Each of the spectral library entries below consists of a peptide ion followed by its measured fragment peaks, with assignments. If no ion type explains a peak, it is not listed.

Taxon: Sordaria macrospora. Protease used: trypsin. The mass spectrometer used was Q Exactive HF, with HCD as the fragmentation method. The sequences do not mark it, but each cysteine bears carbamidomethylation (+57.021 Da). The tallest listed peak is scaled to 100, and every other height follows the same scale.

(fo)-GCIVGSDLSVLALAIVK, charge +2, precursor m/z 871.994
130.086: 2 y1-17;
147.113: 9 y1;
185.129: 3 int. LA;
185.165: 4 int. IV-28;
213.159: 2 int. IV;
218.059: 12 a2;
246.055: 100 b2;
246.181: 10 y2;
284.197: 3 int. VLA;
331.144: 30 a3;
359.138: 85 b3;
359.264: 8 y3;
369.249: 4 int. LALA;
430.301: 14 y4;
458.208: 27 b4;
515.225: 14 b5;
543.384: 8 y5;
614.424: 12 y6;
699.264: 2 b7-18;
717.297: 2 b7;
727.505: 13 y7;
830.370: 3 b8;
913.603: 12 y9;
998.470: 2 b10-18;
1026.682: 3 y10;
1141.708: 3 y11;
1228.760: 3 y12;
1267.749: 3 y13-18;
1285.773: 45 y13;
1384.828: 10 y14
Reliability: 0.90

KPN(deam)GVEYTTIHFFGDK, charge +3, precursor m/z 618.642
129.103: 100 y1-18;
130.086: 53 y1-17;
136.076: 92 immonium Y;
147.113: 61 y1;
157.097: 17 int. GV;
187.144: 40 int. TI-28;
201.122: 8 int. VE-28;
209.128: 39 b2-17;
213.087: 11 int. PN(deam);
215.139: 19 int. TI;
226.155: 61 b2;
229.118: 8 int. VE;
257.140: 15 int. HF-28;
262.141: 11 y2;
265.117: 8 int. YT;
270.108: 12 int. PN(deam)G;
285.134: 42 int. HF;
319.161: 45 y3;
323.170: 19 b3-18;
341.183: 57 b3;
369.177: 29 int. PN(deam)GV;
401.167: 10 int. N(deam)GVE;
448.227: 9 y4-18;
466.230: 76 y4;
613.296: 80 y5;
626.317: 15 b6;
750.358: 87 y6;
789.391: 12 b7;
863.417: 14 y15^2;
964.490: 32 y8;
973.463: 18 b9-18;
991.469: 10 b9;
1065.530: 17 y9;
1228.594: 17 y10;
1357.628: 13 y11
Reliability: 0.95